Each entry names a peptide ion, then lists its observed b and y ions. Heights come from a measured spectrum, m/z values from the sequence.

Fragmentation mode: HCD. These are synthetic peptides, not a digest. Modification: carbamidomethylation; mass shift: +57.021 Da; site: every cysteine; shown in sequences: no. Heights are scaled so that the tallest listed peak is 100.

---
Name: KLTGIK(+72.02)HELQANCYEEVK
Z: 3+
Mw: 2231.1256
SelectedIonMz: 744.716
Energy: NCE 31
mz: [147.113, 242.186, 246.181, 343.234, 375.224, 425.761, 490.282, 504.266, 513.340, 546.824, 610.854, 646.372, 667.330, 691.816, 703.394, 713.456, 850.515, 945.457, 1092.641, 1140.499]
intensity: [80, 16, 70, 8, 20, 58, 100, 24, 4, 21, 43, 35, 23, 10, 6, 9, 8, 6, 7, 5]
label: ["y1", "b2", "y2", "b3", "y3", "b7 2+", "b8 2+", "y4", "b5", "b9 2+", "b10 2+", "b11 2+", "y5", "y11 2+", "b12 2+", "b6", "b7", "y15 2+", "b9", "y9"]

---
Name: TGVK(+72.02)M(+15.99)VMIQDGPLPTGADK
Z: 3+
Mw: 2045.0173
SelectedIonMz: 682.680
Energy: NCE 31
mz: [147.113, 246.127, 258.145, 262.140, 294.653, 352.686, 390.198, 399.721, 418.206, 458.261, 588.299, 605.296, 673.328, 701.383, 704.365, 721.371, 798.436, 835.405, 855.457, 948.489, 970.484, 1098.543, 1211.627, 1248.596, 1342.667, 1555.786]
intensity: [78, 30, 44, 25, 17, 4, 21, 10, 8, 21, 100, 34, 11, 13, 57, 7, 32, 33, 32, 12, 28, 8, 1, 2, 1, 1]
label: ["y1", "y5 2+", "b3", "y2", "y6 2+", "b6 2+", "y4", "y8 2+", "b7 2+", "b4", "y6", "b5", "b12 2+", "y7", "b6", "y14 2+", "y8", "b7", "y9", "b8", "y10", "y11", "y12", "b11", "y13", "b14"]

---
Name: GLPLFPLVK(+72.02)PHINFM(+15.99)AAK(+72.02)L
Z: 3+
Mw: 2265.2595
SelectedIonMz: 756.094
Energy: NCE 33
mz: [132.102, 171.113, 268.166, 332.218, 381.250, 528.318, 1229.635]
intensity: [29, 16, 53, 100, 21, 26, 7]
label: ["y1", "b2", "b3", "y2", "b4", "b5", "y10"]

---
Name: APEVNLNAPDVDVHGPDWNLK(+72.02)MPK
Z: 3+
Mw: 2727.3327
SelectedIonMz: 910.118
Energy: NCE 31
mz: [147.113, 169.097, 188.107, 244.166, 288.165, 298.140, 375.206, 397.208, 494.768, 511.251, 552.281, 575.322, 600.808, 624.335, 688.406, 697.848, 738.378, 747.382, 764.873, 804.896, 809.415, 854.430, 960.470, 988.528, 995.988, 1020.974, 1021.495, 1053.010, 1109.552, 1120.563, 1166.573, 1200.608, 1216.107, 1235.590, 1257.630, 1280.629, 1334.659, 1394.688, 1471.718, 1493.757, 1608.784, 1919.932]
intensity: [27, 26, 2, 100, 1, 49, 20, 21, 2, 8, 3, 11, 2, 15, 3, 16, 3, 10, 11, 2, 14, 14, 22, 2, 6, 3, 2, 22, 3, 7, 10, 18, 13, 4, 36, 4, 1, 3, 1, 7, 2, 6]
label: ["y1", "b2", "y3 2+", "y2", "y4 2+", "b3", "y3", "b4", "y7 2+", "b5", "y8 2+", "y4", "y9 2+", "b6", "y5", "y11 2+", "b7", "y12 2+", "b15 2+", "y13 2+", "b8", "y14 2+", "y16 2+", "y7", "y17 2+", "b19 2+", "b10", "y18 2+", "y19 2+", "b11", "y20 2+", "y9", "y21 2+", "b12", "y10", "y22 2+", "b13", "y11", "b14", "y12", "y13", "y16"]

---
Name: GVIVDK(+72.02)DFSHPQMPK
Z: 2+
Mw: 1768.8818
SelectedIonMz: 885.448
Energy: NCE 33
mz: [147.113, 157.097, 244.166, 270.181, 369.250, 375.206, 484.277, 486.242, 503.265, 600.317, 643.814, 684.393, 701.327, 737.376, 750.861, 807.403, 824.408, 971.477, 1033.520, 1086.504, 1170.579, 1286.620, 1395.690, 1401.647, 1500.715, 1526.731]
intensity: [14, 16, 63, 66, 6, 22, 2, 4, 5, 100, 12, 2, 13, 14, 17, 7, 28, 27, 2, 36, 11, 27, 9, 59, 33, 7]
label: ["y1", "b2", "y2", "b3", "b4", "y3", "b5", "y8 2+", "y4", "y5", "y10 2+", "b6", "y11 2+", "y6", "y12 2+", "y13 2+", "y7", "y8", "b9", "y9", "b10", "y10", "b12", "y11", "y12", "b13"]

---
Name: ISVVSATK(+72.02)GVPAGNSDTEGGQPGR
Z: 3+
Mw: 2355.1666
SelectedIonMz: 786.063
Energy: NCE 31
mz: [175.119, 201.123, 232.140, 300.192, 329.193, 399.260, 457.252, 458.261, 486.292, 514.273, 557.329, 571.295, 587.758, 623.276, 658.377, 671.803, 700.337, 801.385, 858.493, 915.515, 916.412, 979.464, 1003.444, 1014.583, 1078.533, 1117.487, 1174.508, 1182.673, 1245.545, 1342.598, 1353.737]
intensity: [100, 10, 1, 20, 66, 9, 7, 5, 1, 9, 6, 57, 4, 5, 1, 66, 23, 18, 7, 9, 43, 2, 26, 2, 1, 8, 14, 2, 7, 30, 1]
label: ["y1", "b2", "y2", "b3", "y3", "b4", "y4", "b9 2+", "b5", "y5", "b6", "y6", "y12 2+", "y13 2+", "b7", "y14 2+", "y7", "y8", "b8", "b9", "y9", "y20 2+", "y10", "b10", "y22 2+", "y11", "y12", "b12", "y13", "y14", "b14"]